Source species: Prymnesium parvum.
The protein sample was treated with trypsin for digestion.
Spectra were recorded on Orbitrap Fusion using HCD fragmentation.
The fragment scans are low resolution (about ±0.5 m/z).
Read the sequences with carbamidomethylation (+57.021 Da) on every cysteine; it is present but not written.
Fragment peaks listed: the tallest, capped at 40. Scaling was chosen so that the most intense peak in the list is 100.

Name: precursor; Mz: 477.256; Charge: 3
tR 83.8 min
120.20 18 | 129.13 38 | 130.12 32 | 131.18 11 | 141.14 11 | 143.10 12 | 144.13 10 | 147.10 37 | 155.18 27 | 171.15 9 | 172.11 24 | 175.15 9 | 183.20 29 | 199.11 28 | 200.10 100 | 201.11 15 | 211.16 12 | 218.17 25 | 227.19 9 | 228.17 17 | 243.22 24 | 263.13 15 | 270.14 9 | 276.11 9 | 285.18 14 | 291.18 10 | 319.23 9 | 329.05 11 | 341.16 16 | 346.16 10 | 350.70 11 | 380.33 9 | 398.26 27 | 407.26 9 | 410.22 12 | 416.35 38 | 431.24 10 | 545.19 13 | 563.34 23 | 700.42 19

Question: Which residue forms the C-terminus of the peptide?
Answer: Lysine (K)

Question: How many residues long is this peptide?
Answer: The peptide has 13 residues.

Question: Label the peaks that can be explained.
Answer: 120.20 is F immonium; 129.13 is y1-H2O; 147.10 is y1; 200.10 is a2 or y2-H2O; 211.16 is b2-NH3; 218.17 is y2; 228.17 is b2; 319.23 is y3; 350.70 is y6++; 398.26 is y4-H2O or y7-H2O++; 407.26 is y7++; 416.35 is y4; 563.34 is y5; 700.42 is y6

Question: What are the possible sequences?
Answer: NLNGAFLHFPTAK
Posterior probability: 99%
Also possible: -

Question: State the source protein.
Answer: Thymidylate synthase (AB1Y20_015531, A0AB34K397), residues 31 to 43.

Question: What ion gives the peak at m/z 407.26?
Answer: The signal at m/z 407.26 corresponds to y7++, namely the last 7 residues (LHFPTAK), charge 2+.

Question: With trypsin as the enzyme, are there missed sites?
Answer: No missed cleavages.